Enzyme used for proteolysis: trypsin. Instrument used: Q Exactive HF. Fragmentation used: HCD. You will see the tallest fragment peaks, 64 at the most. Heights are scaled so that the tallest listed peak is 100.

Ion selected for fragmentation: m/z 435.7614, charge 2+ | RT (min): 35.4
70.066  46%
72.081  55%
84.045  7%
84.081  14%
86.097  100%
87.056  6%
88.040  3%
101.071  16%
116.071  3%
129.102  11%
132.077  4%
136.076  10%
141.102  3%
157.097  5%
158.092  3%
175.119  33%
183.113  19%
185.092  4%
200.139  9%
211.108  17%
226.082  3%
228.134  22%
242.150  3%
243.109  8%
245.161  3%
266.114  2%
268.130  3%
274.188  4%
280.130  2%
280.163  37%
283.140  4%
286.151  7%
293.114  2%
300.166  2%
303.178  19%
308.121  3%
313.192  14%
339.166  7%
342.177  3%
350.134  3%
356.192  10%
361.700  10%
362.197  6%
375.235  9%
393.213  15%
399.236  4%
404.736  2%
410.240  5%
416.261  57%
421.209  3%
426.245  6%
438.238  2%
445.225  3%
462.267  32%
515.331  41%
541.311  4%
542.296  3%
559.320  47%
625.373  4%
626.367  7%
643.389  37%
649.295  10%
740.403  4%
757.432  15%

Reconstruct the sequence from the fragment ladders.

Precursor m/z = 435.7614, charge = 2+, neutral mass = 869.508 Da.

y-ion series, C-terminus onward, starting at 19.018 (water plus a proton):
y1 175.119: +156.101 = R
y2 303.178: +128.059 = Q
y3 416.261: +113.083 = L/I
y4 515.331: +99.070 = V
y5 643.389: +128.058 = Q
y6 757.432: +114.043 = N
The whole peptide (MH+) lies 113.08 above the last y ion, matching L/I

Beginning at a proton (1.007), read the b ions from the N-terminus:
b2 228.134: +227.127 = a gap (could be A + R, or L/I + N, or Q + V, in either order)
b3 356.192: +128.058 = Q

The peptide assignment is LNQVLQR, for which the calculated mass is 869.508 Da. Caveat: nothing in these steps tells L from I.

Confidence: 0.99
Peak identities:
- 72.081: immonium V
- 84.045: immonium Q-17
- 86.097: immonium L/I
- 87.056: immonium N
- 101.071: immonium Q
- 158.092: y1-17
- 175.119: y1
- 200.139: a2
- 211.108: b2-17
- 228.134: b2
- 242.150: int(LQ)
- 243.109: int(NQ)
- 286.151: y2-17
- 303.178: y2
- 339.166: b3-17
- 342.177: int(NQV)
- 356.192: b3
- 399.236: y3-17
- 416.261: y3
- 438.238: b4-17
- 515.331: y4
- 626.367: y5-17
- 643.389: y5
- 740.403: y6-17
- 757.432: y6